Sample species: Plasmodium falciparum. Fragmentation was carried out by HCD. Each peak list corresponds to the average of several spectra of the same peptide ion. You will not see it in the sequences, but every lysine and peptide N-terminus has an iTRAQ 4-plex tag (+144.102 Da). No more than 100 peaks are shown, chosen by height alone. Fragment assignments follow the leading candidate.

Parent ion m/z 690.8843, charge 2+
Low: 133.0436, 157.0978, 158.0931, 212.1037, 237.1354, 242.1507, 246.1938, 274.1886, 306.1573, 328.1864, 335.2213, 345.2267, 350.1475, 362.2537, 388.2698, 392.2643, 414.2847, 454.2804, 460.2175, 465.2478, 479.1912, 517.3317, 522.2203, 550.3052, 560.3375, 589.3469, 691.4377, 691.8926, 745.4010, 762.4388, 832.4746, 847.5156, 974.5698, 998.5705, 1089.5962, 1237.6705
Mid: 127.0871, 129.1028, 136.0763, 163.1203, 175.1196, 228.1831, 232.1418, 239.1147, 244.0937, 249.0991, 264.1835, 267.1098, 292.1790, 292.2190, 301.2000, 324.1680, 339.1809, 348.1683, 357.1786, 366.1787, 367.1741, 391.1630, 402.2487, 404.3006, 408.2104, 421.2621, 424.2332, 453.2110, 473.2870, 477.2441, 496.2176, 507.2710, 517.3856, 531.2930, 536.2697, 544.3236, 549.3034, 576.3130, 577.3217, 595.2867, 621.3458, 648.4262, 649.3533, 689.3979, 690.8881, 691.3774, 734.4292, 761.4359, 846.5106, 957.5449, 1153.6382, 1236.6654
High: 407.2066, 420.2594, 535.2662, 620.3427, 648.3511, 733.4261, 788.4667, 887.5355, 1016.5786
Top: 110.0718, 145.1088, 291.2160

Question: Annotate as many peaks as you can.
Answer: 291.2160 y1 +K; 420.2594 y2 +E; 549.3034 y3 +E; 620.3427 y4 +A; 733.4261 y5 +L; 846.5106 y6 +L; 974.5698 y7 +Q; 1089.5962 y8 +D; 292.1790 b1 +F; 407.2066 b2 +D; 535.2662 b3 +Q; 648.3511 b4 +L; 761.4359 b5 +L; 832.4746 b6 +A; 274.1886 y1-NH3; 402.2487 y2-H2O; 531.2930 y3-H2O; 957.5449 y7-NH3; 264.1835 a1; 507.2710 a3; 690.8881 parent^2; 357.1786 int(DQL); 145.1088 cleaved tag; 292.2190 y1+i; 408.2104 b2+i; 421.2621 y2+i; 536.2697 b3+i; 550.3052 y3+i; 621.3458 y4+i; 649.3533 b4+i; 734.4292 y5+i; 762.4388 b5+i; 847.5156 y6+i

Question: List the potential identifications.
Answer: FDQLLAEEK
Certainty: 99%

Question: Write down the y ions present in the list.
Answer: y1, y2, y3, y4, y5, y6, y7 and y8.

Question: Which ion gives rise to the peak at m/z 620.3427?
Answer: It is y4 at m/z 620.3427: the last 4 residues (AEEK), charge 1+.